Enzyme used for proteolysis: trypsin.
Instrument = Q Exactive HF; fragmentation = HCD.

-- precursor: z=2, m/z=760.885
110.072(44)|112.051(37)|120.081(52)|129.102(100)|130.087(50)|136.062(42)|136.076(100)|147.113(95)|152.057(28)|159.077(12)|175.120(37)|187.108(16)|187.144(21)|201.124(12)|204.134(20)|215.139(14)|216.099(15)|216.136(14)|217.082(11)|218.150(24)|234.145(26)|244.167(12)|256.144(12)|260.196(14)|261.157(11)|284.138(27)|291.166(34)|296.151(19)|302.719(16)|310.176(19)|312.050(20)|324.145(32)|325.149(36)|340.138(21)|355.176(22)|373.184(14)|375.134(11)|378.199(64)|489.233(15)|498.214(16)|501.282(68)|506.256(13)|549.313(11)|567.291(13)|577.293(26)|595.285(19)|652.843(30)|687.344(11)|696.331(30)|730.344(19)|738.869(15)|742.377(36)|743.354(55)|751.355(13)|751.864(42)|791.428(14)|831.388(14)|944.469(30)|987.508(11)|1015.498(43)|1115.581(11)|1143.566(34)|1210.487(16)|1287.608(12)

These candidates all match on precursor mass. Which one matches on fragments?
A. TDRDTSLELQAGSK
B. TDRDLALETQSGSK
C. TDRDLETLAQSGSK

Answer: C
Match counts for b and y ions: 7 for A, 11 for B and 16 for C.

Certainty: 0.99
Interpreted peaks:
129.102 → y1-H2O+
147.113 → y1+
378.199 → y4+
130.087 → y1-NH3+
1015.498 → b9+
1143.566 → b10+
291.166 → y3+
652.843 → y12++
944.469 → b8+
234.145 → y2+
577.293 → y6+
355.176 → b3-H2O+
730.344 → b6+
489.233 → y5-NH3+
831.388 → b7+
791.428 → y8+
216.136 → y2-H2O+
373.184 → b3+
506.256 → y5+
1287.608 → b12+
987.508 → a9+
217.082 → b2+